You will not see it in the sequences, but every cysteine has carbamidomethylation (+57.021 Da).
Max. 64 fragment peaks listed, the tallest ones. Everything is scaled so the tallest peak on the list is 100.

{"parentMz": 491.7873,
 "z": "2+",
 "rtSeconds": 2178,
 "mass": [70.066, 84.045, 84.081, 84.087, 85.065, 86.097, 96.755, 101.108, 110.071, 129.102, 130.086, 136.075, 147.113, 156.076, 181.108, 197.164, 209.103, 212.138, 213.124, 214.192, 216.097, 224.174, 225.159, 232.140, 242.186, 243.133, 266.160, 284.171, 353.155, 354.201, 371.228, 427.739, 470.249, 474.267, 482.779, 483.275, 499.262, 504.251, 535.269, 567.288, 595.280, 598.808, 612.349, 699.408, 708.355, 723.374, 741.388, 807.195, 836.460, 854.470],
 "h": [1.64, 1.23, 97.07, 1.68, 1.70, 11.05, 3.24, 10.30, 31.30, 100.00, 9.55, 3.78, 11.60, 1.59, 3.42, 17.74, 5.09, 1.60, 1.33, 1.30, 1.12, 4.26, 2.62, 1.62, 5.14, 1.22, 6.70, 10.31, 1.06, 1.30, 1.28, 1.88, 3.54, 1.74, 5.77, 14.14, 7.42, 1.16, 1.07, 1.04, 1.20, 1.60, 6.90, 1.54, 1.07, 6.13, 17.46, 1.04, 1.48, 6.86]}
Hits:
* KIEISQHK, probability 0.99
PTMs: none | Calculated monoisotopic mass: 981.5607 Da | Error: -0.7 ppm | Explained intensity: 86% | Bonds covered: 6 of 7 | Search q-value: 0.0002 | Protein: Ribosomal protein L37a (TRIADDRAFT_35714, B3RT83) | Location: 28-35 | Residues whose order the peaks leave open: S5-Q6
Fragment assignments: 129.102 (y1-H2O), 84.081 (imm K-NH3), 110.071 (imm H), 741.388 (y6), 483.275 (precursor-NH3++), 147.113 (y1), 86.097 (imm L/I), 284.171 (y2), 101.108 (a1), 130.086 (y1-NH3), 499.262 (y4), 612.349 (y5), 854.470 (y7), 266.160 (y2-H2O), 723.374 (y6-H2O), 482.779 (precursor-H2O++), 242.186 (b2), 224.174 (b2-H2O), 225.159 (b2-NH3), 427.739 (y7++), 699.408 (b6), 836.460 (b7), 214.192 (a2), 354.201 (b3-NH3), 371.228 (b3), 84.045 (imm E-H2O), 353.155 (SQH internal)

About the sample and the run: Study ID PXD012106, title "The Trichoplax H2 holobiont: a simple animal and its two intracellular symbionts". The sample derives from Trichoplax sp. H2. Sample details: material: whole animals. Protease used: trypsin. Tandem mass spectra were obtained on Q Exactive by means of HCD fragmentation.